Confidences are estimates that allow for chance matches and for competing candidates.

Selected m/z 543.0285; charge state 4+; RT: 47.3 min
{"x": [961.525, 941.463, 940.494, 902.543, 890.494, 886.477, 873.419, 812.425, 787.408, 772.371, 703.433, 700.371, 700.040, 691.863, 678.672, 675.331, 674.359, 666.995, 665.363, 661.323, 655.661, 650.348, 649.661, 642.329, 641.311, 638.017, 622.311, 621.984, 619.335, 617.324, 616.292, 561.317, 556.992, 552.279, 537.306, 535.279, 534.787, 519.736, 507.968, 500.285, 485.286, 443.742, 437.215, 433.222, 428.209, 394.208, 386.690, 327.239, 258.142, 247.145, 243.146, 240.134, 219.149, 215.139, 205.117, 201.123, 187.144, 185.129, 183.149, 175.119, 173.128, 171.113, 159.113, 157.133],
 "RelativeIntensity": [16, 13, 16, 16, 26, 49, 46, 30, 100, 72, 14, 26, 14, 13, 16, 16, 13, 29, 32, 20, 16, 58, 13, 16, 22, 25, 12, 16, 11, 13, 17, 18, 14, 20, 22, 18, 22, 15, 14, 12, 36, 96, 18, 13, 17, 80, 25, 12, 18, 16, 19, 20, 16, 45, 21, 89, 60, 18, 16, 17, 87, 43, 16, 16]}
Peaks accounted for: 205.117 y2; 890.494 y8; 961.525 y9; 666.995 y18+++; 171.113 b2; 621.984 b17+++; 655.661 b18+++; 873.419 b16-NH3++; 258.142 a3
Peptide candidates:
1. GLDSNKNEVNHAIDRVTTSV	0.90
Elemental formula: C89H149N29O34
Theoretical neutral mass: 2168.0822 Da
Error: +1.3 ppm
Explained intensity: 13%
Bonds covered: 5 of 19
Protein: Leucine-rich repeat-containing protein 1 (LRRC1, Q9BTT6)
Residues: 505-524
Species: Homo sapiens
Probably co-isolated: SLVHDLFQK/2 at m/z 543.80, with 201.123 b2; 552.279 b5; 650.348 y5; 665.363 b6; 787.408 y6; 812.425 b7; 886.477 y7

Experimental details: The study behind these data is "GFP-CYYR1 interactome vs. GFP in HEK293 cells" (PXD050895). The specimen is from Homo sapiens. Digestion of the proteins employed trypsin. The instrument was Q Exactive HF-X, and the fragmentation method was HCD.